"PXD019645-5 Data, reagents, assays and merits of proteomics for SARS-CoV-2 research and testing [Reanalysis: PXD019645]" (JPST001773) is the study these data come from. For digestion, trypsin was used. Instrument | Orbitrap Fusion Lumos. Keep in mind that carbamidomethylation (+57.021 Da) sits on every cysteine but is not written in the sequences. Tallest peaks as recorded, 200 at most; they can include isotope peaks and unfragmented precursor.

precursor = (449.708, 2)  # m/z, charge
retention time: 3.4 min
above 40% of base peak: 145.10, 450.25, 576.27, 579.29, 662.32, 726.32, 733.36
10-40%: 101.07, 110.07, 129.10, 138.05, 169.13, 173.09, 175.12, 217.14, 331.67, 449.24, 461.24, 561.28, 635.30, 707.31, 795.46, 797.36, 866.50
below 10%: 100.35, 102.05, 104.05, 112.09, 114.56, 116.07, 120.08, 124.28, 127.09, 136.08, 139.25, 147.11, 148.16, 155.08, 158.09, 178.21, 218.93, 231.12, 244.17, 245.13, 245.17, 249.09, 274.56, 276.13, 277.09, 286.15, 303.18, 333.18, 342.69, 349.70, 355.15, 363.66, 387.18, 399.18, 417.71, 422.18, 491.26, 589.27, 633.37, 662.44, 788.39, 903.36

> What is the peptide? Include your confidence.
TAM[Oxidation]EFQR
ID confidence: 0.98

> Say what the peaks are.
101.07: imm(Q)
102.05: imm(E)
104.05: imm(M)
112.09: imm(R-NH3)
120.08: imm(F)
145.10: a2
155.08: b2-H2O
158.09: y1-NH3
173.09: b2
175.12: y1
286.15: y2-NH3
303.18: y2
331.67: y5-CH4SO 2+
355.15: y5-NH3 2+
363.66: y5 2+
399.18: y6 2+
417.71: precursor-CH4SO 2+
561.28: y4-H2O
579.29: y4
662.32: y5-CH4SO
726.32: y5
733.36: y6-CH4SO
797.36: y6

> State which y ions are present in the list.
y1, y2, y4, y5 and y6.

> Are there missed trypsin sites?
No, none.

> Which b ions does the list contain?
b2.

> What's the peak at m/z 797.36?
The annotation at m/z 797.36 is y6, which stands for the last 6 residues (AMEFQR), charge 1+.